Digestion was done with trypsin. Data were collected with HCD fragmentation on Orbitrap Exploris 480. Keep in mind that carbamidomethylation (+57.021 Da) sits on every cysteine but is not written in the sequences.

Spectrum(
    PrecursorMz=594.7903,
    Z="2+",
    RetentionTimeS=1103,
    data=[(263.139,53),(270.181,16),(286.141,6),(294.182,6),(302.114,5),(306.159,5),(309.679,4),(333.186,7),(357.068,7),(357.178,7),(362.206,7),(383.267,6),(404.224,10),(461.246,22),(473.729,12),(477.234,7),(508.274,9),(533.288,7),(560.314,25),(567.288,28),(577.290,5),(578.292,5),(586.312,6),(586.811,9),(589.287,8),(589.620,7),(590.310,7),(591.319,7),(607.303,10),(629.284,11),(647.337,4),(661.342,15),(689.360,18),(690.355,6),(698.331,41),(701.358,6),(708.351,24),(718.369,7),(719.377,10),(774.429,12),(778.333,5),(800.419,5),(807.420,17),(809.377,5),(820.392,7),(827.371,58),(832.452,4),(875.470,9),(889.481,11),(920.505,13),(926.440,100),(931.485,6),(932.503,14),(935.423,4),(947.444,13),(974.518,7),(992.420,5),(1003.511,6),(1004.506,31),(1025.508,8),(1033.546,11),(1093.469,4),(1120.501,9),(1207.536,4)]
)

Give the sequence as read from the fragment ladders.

Precursor: m/z 594.7903; charge: 2+; neutral mass: 1187.566 Da.

The y ladder begins at 19.018 (water plus a proton) and is read from the C-terminus:
y? 333.186: +314.168 = a gap that fits K + W (order open)
y? 404.224: +71.038 = A
y? 567.288: +163.064 = Y
y? 698.331: +131.043 = M
y? 827.371: +129.040 = E
y? 926.440: +99.069 = V
y? 1025.508: +99.068 = V
From: last y ion; to: whole peptide (MH+); difference: 163.07 = Y

Reading from the N-terminal end, the b series starts at a proton (1.007):
b2 263.139: +262.132 = a gap that fits V + Y (order open)
b3 362.206: +99.067 = V

From these steps alone: YVVEMYA[gap 314.168].

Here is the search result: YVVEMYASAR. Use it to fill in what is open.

Gap 314.168 -> SAR (314.170)
Total: 1187.564 Da calculated, 1187.566 Da from the precursor.

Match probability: 99%
Matched peaks: 263.139 (b2) | 333.186 (y3) | 362.206 (b3) | 404.224 (y4) | 567.288 (y5) | 698.331 (y6) | 827.371 (y7) | 926.440 (y8) | 1025.508 (y9)
Likely also present: ALDGLQLSGGEK [z=2] - 357.178 (b4) | 590.310 (y6) | 718.369 (y7) | 1003.511 (y10)